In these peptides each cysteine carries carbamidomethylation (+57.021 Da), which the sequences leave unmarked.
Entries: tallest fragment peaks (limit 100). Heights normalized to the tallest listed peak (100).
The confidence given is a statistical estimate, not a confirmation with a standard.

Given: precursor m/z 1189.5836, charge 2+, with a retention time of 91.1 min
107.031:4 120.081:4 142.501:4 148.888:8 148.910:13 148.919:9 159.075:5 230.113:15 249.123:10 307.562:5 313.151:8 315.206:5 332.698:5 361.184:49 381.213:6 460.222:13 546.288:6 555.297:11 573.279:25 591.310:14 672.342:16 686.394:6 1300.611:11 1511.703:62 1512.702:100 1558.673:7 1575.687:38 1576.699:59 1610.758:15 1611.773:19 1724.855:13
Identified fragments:
ion	m/z
y3 +GER	361.18
y6 +VPD	672.34
y15	1575.69
b2 +SA	159.08
b3 +A	230.11
b6 +ITF	591.31
y15-NH3	1558.67
y16-CH4SO	1610.76
b7-H2O	686.39
immonium F	120.08
y15+i	1576.70
y16-CH4SO+i	1611.77
Peptide: SAAITFLVPDAAM[Oxidation]SSVEVPDGER
Probability correct: 90%
Molecular formula: C102H164N26O37S | Mass error: +2.3 ppm | Explained intensity: 44% | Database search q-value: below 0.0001

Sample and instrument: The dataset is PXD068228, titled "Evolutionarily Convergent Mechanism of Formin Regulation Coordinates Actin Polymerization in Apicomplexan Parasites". Material from Toxoplasma gondii ME49 was analysed. The sample: strain: ME49; extract: in-gel tryptic digest. Cleavage enzyme: trypsin. Analysis was carried out on Orbitrap Eclipse.